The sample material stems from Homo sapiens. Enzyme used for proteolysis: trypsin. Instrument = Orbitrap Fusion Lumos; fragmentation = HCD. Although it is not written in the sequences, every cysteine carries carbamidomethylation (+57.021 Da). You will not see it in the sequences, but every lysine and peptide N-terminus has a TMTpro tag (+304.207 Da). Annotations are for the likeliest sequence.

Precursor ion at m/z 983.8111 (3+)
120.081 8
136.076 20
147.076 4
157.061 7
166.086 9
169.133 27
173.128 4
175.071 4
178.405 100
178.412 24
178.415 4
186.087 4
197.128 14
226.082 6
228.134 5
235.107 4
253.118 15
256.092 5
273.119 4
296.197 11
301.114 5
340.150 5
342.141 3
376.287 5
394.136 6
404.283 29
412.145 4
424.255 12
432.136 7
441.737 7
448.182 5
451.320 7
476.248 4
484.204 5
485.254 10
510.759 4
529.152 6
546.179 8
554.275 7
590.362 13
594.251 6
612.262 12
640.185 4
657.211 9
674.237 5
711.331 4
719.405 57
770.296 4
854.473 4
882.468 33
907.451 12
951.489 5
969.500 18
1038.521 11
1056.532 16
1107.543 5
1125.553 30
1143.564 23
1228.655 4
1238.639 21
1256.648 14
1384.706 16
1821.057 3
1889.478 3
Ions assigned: 166.086 = y1 | 253.118 = y2 | 340.150 = y3 | 484.204 = y5 | 612.262 = y6 | 711.331 = y7 | 907.451 = y9 | 404.283 = b1 | 590.362 = b2 | 719.405 = b3 | 882.468 = b4 | 969.500 = b5 | 1056.532 = b6 | 1143.564 = b7 | 1256.648 = b8 | 1384.706 = b9 | 235.107 = y2-H2O | 594.251 = y6-H2O | 951.489 = b5-H2O | 1038.521 = b6-H2O | 1125.553 = b7-H2O | 1238.639 = b8-H2O | 376.287 = a1 | 854.473 = a4 | 1228.655 = a8 | 147.076 = int(SS-CO) | 157.061 = int(SS-H2O) | 169.133 = int(PV-CO) | 175.071 = int(SS) | 186.087 = int(QG) | 197.128 = int(PV) | 228.134 = int(VQ) | 273.119 = int(QGS) | 296.197 = int(PVV) | 424.255 = int(PVVQ) | 432.136 = int(SDND) | 120.081 = immonium F | 136.076 = immonium Y
Possible identities:
1) VWEYSSSIQNSDNDLPVVQGSSSF (confidence 0.99)
Calculated mass: 2948.4001 Da
Error: +3.9 ppm
Bond coverage: 16 of 23
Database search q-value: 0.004
Protein: Tripartite motif-containing protein 29 (TRIM29, Q14134)
Specificity: one end was not made by the enzyme
Order not shown by the fragments: N10-L15, P16-V17, G20-S21